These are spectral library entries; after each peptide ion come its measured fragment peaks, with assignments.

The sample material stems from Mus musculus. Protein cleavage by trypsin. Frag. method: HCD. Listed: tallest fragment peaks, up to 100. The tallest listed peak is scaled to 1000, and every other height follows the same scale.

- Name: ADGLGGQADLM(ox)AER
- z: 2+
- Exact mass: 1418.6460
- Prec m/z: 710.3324
# m/z | интенсивность | отнесение
101.07 | 52 | Imm-Q
110.07 | 67 | 
112.05 | 149 | 
112.09 | 20 | Imm-R-NH3
115.09 | 25 | 
120.08 | 20 | 
129.07 | 25 | 
129.10 | 71 | 
136.06 | 1000 | 
136.07 | 15 | 
136.08 | 18 | 
137.06 | 23 | 
143.12 | 148 | 
147.11 | 30 | 
152.06 | 197 | 
159.08 | 26 | a2
171.11 | 59 | 
175.12 | 230 | y1
183.11 | 14 | 
187.07 | 144 | b2
187.14 | 14 | 
197.13 | 15 | 
199.07 | 19 | 
210.68 | 223 | 
210.68 | 128 | 
226.08 | 25 | b3-H2O
228.13 | 22 | internal GLG
232.08 | 18 | 
240.13 | 25 | 
243.11 | 50 | internal GGQ
244.09 | 558 | b3
250.09 | 58 | 
254.16 | 17 | 
258.15 | 25 | 
263.07 | 17 | 
268.13 | 23 | 
272.17 | 581 | 
286.14 | 28 | internal DGL
293.16 | 17 | 
301.11 | 26 | 
303.98 | 104 | 
304.16 | 25 | y2
311.17 | 260 | 
312.05 | 293 | 
312.16 | 20 | 
314.15 | 22 | internal GGQA
329.18 | 215 | a4
330.06 | 134 | 
357.18 | 23 | b4
368.19 | 58 | 
369.18 | 24 | 
375.20 | 84 | y3
378.21 | 22 | 
386.20 | 46 | 
391.70 | 18 | 
396.19 | 20 | b5-H2O
443.22 | 17 | 
458.24 | 18 | y4-CH4SO
484.25 | 21 | 
488.25 | 18 | 
513.32 | 26 | 
522.24 | 78 | y4
528.24 | 14 | 
539.30 | 14 | 
571.32 | 78 | y5-CH4SO
599.28 | 24 | b7
615.84 | 21 | 
635.32 | 111 | y5
639.33 | 16 | 
645.34 | 20 | 
657.35 | 18 | 
661.37 | 21 | 
669.83 | 18 | 
686.35 | 87 | y6-CH4SO
689.33 | 14 | 
692.34 | 106 | 
701.33 | 31 | prec-H2O++
746.31 | 27 | 
750.35 | 213 | y6
757.38 | 167 | y7-CH4SO
791.41 | 22 | 
821.38 | 356 | y7
824.89 | 17 | 
867.43 | 15 | 
881.50 | 27 | 
885.44 | 74 | y8-CH4SO
932.41 | 22 | y8-NH3
934.43 | 60 | 
935.43 | 108 | 
942.46 | 166 | y9-CH4SO
949.44 | 81 | y8
982.46 | 21 | 
999.49 | 541 | y10-CH4SO
1006.46 | 204 | y9
1046.46 | 63 | y10-NH3
1063.48 | 644 | y10
1146.50 | 58 | 
1147.51 | 215 | 
1233.59 | 26 | y12
1292.18 | 14 | 
Posterior probability: 0.99

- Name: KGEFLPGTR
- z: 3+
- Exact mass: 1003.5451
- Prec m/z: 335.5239
# m/z | интенсивность | отнесение
112.09 | 30 | Imm-R-NH3
115.09 | 21 | 
116.07 | 10 | 
120.08 | 195 | Imm-F
129.10 | 75 | 
136.06 | 20 | 
149.02 | 30 | 
155.08 | 30 | internal PG
158.09 | 52 | y1-NH3
159.08 | 17 | internal GT
168.11 | 17 | b2-H2O
175.12 | 162 | y1
186.12 | 53 | b2
187.07 | 26 | internal GE
197.17 | 22 | 
210.30 | 14 | 
210.30 | 139 | 
215.62 | 467 | y4++
231.15 | 69 | 
252.13 | 21 | 
254.12 | 29 | 
255.15 | 29 | 
256.13 | 23 | internal PGT
259.14 | 21 | y2-NH3
269.16 | 23 | 
276.17 | 38 | y2
297.16 | 81 | b3-H2O
298.14 | 17 | b3-NH3
298.15 | 18 | 
303.98 | 36 | 
315.17 | 83 | b3
315.18 | 11 | y3-H2O
316.16 | 37 | y3-NH3
333.19 | 354 | y3
368.20 | 20 | 
395.20 | 20 | 
399.98 | 16 | 
412.23 | 29 | y4-H2O
413.21 | 107 | y4-NH3
417.21 | 23 | 
428.25 | 20 | 
430.24 | 1000 | y4
434.24 | 104 | a4
444.22 | 77 | b4-H2O
445.21 | 23 | b4-NH3
462.23 | 468 | b4
547.32 | 61 | a5
575.32 | 65 | b5
Posterior probability: 0.99